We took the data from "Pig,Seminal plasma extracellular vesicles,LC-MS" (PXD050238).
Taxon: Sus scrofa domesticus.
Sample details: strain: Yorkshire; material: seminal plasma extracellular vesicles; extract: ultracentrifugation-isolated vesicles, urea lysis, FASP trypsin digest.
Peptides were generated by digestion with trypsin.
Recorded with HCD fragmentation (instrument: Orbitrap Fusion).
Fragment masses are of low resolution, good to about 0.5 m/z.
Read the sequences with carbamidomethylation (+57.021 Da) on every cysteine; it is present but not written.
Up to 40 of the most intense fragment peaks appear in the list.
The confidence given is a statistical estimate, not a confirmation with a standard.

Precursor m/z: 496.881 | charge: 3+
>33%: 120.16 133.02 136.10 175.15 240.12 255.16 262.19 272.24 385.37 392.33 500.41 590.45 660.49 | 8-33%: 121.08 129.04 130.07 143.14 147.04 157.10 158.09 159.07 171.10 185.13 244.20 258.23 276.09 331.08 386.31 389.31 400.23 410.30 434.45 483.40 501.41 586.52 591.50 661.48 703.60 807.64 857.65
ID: EQCTYFCDLPR
Certainty: very strong
Runners-up: none in contention
Mods: only the fixed ones | Formula: C63H93N17O21S2 | Calculated mass: 1487.6173 Da | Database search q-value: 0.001 | Protein: WAP domain-containing protein (WFDC10AL, A0A8D0J2P9) | Location: 53-63 | Organism: Sus scrofa | Stretches of unproven order: E1-Q2, C3-Y5
Ions assigned: immonium F at 120.16 | immonium Y at 136.10 | y1 at 175.15 | b2 at 258.23 | y2 at 272.24 | y5++ at 331.08 | y3 at 385.37 | y3 M+1 at 386.31 | b3-H2O at 400.23 | y4-NH3 at 483.40 | y4 at 500.41 | y4 M+1 at 501.41 | y5 at 660.49 | y5 M+1 at 661.48 | y6 at 807.64